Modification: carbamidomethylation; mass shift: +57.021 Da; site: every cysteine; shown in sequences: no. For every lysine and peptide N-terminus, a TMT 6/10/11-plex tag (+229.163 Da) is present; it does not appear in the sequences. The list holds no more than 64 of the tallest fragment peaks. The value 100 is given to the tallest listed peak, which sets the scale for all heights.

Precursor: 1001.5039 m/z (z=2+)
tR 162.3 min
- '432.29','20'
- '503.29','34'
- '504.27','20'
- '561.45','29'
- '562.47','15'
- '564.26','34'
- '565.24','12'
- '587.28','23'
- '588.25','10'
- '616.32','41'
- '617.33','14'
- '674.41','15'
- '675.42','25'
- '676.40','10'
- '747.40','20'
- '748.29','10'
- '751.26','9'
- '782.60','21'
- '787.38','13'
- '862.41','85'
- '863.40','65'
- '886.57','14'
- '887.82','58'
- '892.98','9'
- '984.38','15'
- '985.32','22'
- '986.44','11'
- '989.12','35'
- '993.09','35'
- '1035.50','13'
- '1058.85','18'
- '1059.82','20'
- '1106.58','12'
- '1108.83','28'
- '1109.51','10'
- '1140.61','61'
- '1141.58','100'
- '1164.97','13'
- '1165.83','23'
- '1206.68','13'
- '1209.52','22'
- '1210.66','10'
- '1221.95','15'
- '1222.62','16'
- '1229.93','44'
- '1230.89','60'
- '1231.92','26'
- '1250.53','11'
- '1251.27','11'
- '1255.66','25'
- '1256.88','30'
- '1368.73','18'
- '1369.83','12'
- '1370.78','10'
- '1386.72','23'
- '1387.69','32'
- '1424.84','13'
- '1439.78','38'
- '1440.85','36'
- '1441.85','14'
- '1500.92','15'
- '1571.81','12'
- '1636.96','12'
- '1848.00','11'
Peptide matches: {"AMAIMN(+0.98)SFINDIFER": "high"}
Modified residues: deamidation on N6
Chemical formula: C86[13C]4H141N20[15N]O26S2
Error: +1.5 ppm
Share of listed intensity explained: 29%
Bonds covered: 7 of 14
From protein: Histone H2B (PAPYR_3997, A0ABQ8UJD0)
Location: 60-74
Precursor neutral mass: 2000.993 Da
Identified fragments:
  564.26 y4
  1140.61 y9
  1255.66 y10
  1386.72 y11
  432.29 b2
  503.29 b3
  616.32 b4
  747.40 b5
  862.41 b6
  1209.52 b9
  1035.50 y8-H2O
  1368.73 y11-H2O
  565.24 y4 13C
  617.33 b4 13C
  748.29 b5 13C
  1210.66 b9 13C
  1369.83 y11-H2O 13C

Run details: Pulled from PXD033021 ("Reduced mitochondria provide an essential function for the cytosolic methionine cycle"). The sample was obtained from Paratrimastix pyriformis. Sample details: material: cells; tmt channels: differential centrifugation subcellular fractions (LOPIT). Protease used: trypsin. The spectra come from Orbitrap Fusion, and fragmentation was by CID. Expect fragment mass errors of up to 0.5 m/z.